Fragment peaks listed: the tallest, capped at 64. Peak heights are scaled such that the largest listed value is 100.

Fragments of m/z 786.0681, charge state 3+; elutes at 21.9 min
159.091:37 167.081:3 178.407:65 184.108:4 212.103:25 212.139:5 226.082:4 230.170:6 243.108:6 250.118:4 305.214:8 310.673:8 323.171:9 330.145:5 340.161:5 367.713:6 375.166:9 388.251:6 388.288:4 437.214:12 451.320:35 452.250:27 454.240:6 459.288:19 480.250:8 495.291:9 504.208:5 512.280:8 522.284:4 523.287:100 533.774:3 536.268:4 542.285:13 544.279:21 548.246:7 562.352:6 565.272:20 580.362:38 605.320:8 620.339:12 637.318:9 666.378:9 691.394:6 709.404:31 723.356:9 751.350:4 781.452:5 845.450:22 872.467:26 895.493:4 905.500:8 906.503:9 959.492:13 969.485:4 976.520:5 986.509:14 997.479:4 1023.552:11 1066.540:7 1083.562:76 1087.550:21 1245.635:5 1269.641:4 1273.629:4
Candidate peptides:
- (+304.21)-M(+15.99)APPQNQWPNYEEK(+304.21) - almost certain
Calculated mass: 2355.1815 Da; Bond coverage: 12 of 13; Protein match: Afadin (AFDN, P55196); Neutral mass: 2355.182 Da; Residues whose order the peaks leave open: P4-Q5
Fragment assignments:
159.091 37 imm. W
167.081 3 ?
178.407 65 ?
184.108 4 internal-PN-CO
212.103 25 internal-PN
212.139 5 ?
226.082 4 ?
230.170 6 ?
243.108 6 internal-QN
250.118 4 ?
305.214 8 whole tag
310.673 8 ?
323.171 9 internal-PPQ
330.145 5 ?
340.161 5 internal-PQN
367.713 6 ?
375.166 9 internal-PNY
388.251 6 ?
388.288 4 ?
437.214 12 internal-PPQN
451.320 35 y1
452.250 27 b1
454.240 6 ?
459.288 19 b2-CH4SO
480.250 8 ?
495.291 9 a2
504.208 5 internal-PNYE
512.280 8 ?
522.284 4 ?
523.287 100 b2
533.774 3 y6-NH3^2
536.268 4 ?
542.285 13 y6^2
544.279 21 ?
548.246 7 ?
562.352 6 y2-H2O
565.272 20 internal-PPQNQ
580.362 38 y2
605.320 8 ?
620.339 12 b3
637.318 9 ?
666.378 9 ?
691.394 6 y3-H2O
709.404 31 y3
723.356 9 ?
751.350 4 internal-PPQNQW
781.452 5 b5-CH4SO
845.450 22 b5
872.467 26 y4
895.493 4 b6-CH4SO
905.500 8 ?
906.503 9 ?
959.492 13 b6
969.485 4 y5-NH3
976.520 5 ?
986.509 14 y5
997.479 4 ?
1023.552 11 b7-CH4SO
1066.540 7 y6-NH3
1083.562 76 y6
1087.550 21 b7
1245.635 5 a8
1269.641 4 y7
1273.629 4 b8

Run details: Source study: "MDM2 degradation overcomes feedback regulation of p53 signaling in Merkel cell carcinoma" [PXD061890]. The sample under study is from Homo sapiens. The proteins were cleaved with trypsin. Run on Orbitrap Fusion Lumos, fragmented with HCD.